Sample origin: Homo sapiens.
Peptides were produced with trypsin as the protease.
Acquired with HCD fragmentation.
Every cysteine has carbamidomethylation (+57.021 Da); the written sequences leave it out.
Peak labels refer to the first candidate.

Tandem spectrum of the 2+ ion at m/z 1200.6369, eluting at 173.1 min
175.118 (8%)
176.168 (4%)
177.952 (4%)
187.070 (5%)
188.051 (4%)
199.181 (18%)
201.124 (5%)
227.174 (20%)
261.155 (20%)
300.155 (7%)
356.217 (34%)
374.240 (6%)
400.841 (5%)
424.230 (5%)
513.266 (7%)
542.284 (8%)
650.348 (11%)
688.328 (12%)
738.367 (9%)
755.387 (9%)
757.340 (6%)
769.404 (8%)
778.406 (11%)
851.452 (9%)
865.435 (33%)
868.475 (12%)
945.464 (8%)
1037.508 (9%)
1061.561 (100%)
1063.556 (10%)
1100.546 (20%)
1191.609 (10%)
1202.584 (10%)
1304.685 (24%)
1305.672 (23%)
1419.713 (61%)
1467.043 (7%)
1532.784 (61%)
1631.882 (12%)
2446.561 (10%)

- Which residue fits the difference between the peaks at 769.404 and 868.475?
  They sit 99.071 apart, and that matches valine (V) (residue mass 99.068).

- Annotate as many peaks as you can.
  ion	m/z
y2 +NK	261.155
y3 +I	374.240
y5 +FE	650.348
y6 +Q	778.406
y7 +S	865.435
y9 +PV	1061.561
y12 +GSV	1304.685
y13 +N(deam)	1419.713
y14 +L	1532.784
y15 +V	1631.882
b2 +LI	227.174
b3 +E	356.217
b7	769.404
b8 +V	868.475
b8-NH3	851.452
a2	199.181
internal-GE	187.070
internal-EIG	300.155
internal-PVSQFE	688.328

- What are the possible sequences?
  LIEIGENVLN(deam)GSVPVSQFEINK
Conf.: confident

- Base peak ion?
  That's y9 at m/z 1061.561, in other words the last 9 residues (PVSQFEINK), charge 1+.